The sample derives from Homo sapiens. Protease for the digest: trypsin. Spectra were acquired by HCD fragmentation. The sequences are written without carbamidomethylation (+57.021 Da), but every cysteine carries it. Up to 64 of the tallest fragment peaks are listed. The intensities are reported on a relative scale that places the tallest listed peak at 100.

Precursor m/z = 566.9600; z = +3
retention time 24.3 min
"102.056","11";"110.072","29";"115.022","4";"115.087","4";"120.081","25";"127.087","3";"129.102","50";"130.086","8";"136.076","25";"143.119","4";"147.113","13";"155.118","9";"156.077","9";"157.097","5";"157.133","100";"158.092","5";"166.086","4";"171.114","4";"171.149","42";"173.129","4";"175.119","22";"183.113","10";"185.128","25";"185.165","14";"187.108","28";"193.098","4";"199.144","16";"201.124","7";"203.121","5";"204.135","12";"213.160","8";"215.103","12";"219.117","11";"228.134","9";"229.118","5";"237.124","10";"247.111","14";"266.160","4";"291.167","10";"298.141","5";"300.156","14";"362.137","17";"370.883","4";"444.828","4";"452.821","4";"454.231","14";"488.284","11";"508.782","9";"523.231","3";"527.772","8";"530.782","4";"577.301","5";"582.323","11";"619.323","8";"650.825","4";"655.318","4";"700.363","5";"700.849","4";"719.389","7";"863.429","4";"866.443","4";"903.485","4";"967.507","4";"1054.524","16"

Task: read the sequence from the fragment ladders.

The neutral mass of the precursor (m/z 566.9600, 3+) is 1697.858 Da.

The y series is read from the C-terminus and starts from water plus a proton (19.018):
y1 147.113: +128.095 = K
y2 204.135: +57.022 = G
y3 291.167: +87.032 = S
y4 454.231: +163.064 = Y
y5 582.323: +128.092 = K
y6 719.389: +137.066 = H
y7 866.443: +147.054 = F
y8 967.507: +101.064 = T
y9 1054.524: +87.017 = S
End of the y ladder to MH+: 644.34 = an unresolved gap

The b series is read from the N-terminus and starts from a proton (1.007):
b2 185.128: +184.121 = a mass that would fit A + L/I
b3 300.156: +115.028 = D

Given the precursor mass, the b ion at 300.156 and the y ion at 1054.524 break bonds that are 345.19 apart: an unresolved gap

So far the sequence reads [184.121]D[345.19]STFHKYSGK, with masses in place of the unread parts.

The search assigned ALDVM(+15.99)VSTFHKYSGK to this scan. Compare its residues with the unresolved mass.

184.121 Da is AL, whose residues add up to 184.121.
345.19 Da is VM(+15.99)V, whose residues add up to 345.172.
Calculated mass 1697.845 Da; observed 1697.858 Da.

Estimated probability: 90%
Peak identities: imm. H (110.072), imm. F (120.081), y1-H2O (129.102), y1-NH3 (130.086), imm. Y (136.076), y1 (147.113), a2 (157.133), b2 (185.128), y2-NH3 (187.108), int(LD-CO) (201.124), y2 (204.135), int(DV) (215.103), int(VM(+15.99)-CO) (219.117), int(LD) (229.118), int(VM(+15.99)) (247.111), int(HK) (266.160), y3 (291.167), b3 (300.156), int(DVM(+15.99)) (362.137), y4 (454.231), y9 2+ (527.772), y10 2+ (577.301), y5 (582.323), y11 2+ (650.825), y12 2+ (700.363), y6 (719.389), y7 (866.443), y8 (967.507), y9 (1054.524)